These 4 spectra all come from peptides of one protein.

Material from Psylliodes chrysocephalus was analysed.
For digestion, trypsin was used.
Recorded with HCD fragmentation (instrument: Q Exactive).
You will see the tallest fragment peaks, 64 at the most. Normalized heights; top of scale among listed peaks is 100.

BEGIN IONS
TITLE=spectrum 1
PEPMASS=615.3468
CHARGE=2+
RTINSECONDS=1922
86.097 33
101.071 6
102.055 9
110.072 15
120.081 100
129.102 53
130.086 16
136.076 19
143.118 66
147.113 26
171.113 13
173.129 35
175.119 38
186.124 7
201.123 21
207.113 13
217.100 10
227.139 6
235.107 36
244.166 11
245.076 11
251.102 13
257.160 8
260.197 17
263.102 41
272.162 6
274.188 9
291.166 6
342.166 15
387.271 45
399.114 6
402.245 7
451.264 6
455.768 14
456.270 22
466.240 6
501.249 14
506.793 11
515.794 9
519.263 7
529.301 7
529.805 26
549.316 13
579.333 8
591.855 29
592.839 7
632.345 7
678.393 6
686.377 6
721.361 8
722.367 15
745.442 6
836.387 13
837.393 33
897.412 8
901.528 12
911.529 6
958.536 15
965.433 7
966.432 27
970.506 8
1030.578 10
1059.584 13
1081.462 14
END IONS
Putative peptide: (cam)-ITGHLVYELK (prob. 0.85); alternatively something unlisted (prob. 0.15)
Peaks accounted for:
Imm-L/I 86.097
Imm-E 102.055
Imm-H 110.072
y_1-18 129.102
y_1-17 130.086
Imm-Y 136.076
a_1 143.118
y_1 147.113
b_1 171.113
a_2 244.166
y_2 260.197
b_2 272.162
y_7^2+ 451.264
b_4 466.240
b_5 579.333
b_6 678.393
y_7 901.528
y_8 958.536
b_8 970.506
y_9 1059.584

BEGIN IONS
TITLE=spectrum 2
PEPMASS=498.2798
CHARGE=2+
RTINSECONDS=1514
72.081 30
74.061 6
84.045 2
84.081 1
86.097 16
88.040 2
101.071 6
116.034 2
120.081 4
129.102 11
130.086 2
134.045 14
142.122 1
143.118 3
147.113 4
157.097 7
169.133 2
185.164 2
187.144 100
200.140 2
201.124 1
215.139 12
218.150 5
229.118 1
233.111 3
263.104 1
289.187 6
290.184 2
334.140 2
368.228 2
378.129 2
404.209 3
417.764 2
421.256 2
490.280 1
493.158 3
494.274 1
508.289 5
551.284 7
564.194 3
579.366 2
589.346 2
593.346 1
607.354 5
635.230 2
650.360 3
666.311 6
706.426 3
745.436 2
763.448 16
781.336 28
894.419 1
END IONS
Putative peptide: IVAHSVVGVD (prob. 0.99)
Peaks accounted for:
Imm-V 72.081
Imm-L/I 86.097
Imm-D 88.040
y_1-18 116.034
y_1 134.045
a_2 185.164
y_2 233.111
b_4 421.256
b_5-18 490.280
b_5 508.289
a_6 579.366
b_6-18 589.346
b_6 607.354
b_7 706.426
b_8-18 745.436
b_8 763.448

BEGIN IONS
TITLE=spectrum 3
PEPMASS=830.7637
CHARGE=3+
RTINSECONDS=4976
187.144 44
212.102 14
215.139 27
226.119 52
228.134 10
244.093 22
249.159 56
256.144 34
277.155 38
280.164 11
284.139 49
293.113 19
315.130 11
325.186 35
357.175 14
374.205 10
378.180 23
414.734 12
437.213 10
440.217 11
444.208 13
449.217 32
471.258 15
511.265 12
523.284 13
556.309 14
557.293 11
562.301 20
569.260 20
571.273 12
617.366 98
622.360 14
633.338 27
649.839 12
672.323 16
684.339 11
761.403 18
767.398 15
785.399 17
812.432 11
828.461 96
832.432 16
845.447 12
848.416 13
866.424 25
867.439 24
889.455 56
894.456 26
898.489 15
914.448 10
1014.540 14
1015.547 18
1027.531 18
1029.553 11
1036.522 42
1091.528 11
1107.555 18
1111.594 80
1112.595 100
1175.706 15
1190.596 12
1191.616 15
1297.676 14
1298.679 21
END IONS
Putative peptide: TLNDIDLIEINEAFGAQALAC(cam)AK (prob. 0.90)
Peaks accounted for:
a_2 187.144
b_2 215.139
int. NEA 315.130
int. EIN 357.175
y_3 378.180
b_4 444.208
y_4 449.217
b_5 557.293
y_5 562.301
y_6 633.338
b_6 672.323
y_7 761.403
b_7-18 767.398
b_7 785.399
y_8 832.432
y_9 889.455
b_8 898.489
b_9 1027.531
y_10 1036.522
y_11 1107.555

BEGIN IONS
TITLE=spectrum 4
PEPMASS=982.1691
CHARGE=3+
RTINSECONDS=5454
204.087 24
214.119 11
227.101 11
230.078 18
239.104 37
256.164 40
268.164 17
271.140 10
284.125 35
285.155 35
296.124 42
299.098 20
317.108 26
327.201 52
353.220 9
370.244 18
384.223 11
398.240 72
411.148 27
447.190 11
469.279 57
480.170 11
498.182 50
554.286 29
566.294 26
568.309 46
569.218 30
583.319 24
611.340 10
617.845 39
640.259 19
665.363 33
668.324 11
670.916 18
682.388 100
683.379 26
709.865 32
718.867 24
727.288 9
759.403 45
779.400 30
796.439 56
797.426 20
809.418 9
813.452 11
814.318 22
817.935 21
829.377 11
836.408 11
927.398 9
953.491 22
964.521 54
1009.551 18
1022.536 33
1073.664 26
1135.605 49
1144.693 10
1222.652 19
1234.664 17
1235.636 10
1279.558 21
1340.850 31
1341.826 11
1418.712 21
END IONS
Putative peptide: AALAAANVNPEIVDSVVIGNVISSAASDGGY (prob. 0.99)
Peaks accounted for:
int. NV 214.119
int. PE 227.101
int. DGG 230.078
y_2 239.104
b_3 256.164
int. GNV 271.140
int. ANV 285.155
y_3 296.124
int. SDGG 317.108
b_4 327.201
a_5 370.244
int. VIGN 384.223
b_5 398.240
y_4 411.148
b_6 469.279
y_5-18 480.170
y_5 498.182
b_7-17 566.294
y_6 569.218
b_7 583.319
y_7 640.259
b_8-17 665.363
b_8 682.388
y_8 727.288
b_9-17 779.400
b_9 796.439
y_9 814.318
y_10 927.398
b_11 1022.536
b_12 1135.605
b_13 1234.664
b_15-18 1418.712

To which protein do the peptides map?
Mitochondrial 3-ketoacyl-coa thiolase (PSYICH_LOCUS5255, A0A9P0CQI2).

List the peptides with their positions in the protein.
AALAAANVNPEIVDSVVIGNVISSAASDGGY (40-70), IVAHSVVGVD (282-291), TLNDIDLIEINEAFGAQALACAK (313-335), ITGHLVYELK (364-373).

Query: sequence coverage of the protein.
74 of 399 residues covered (19%).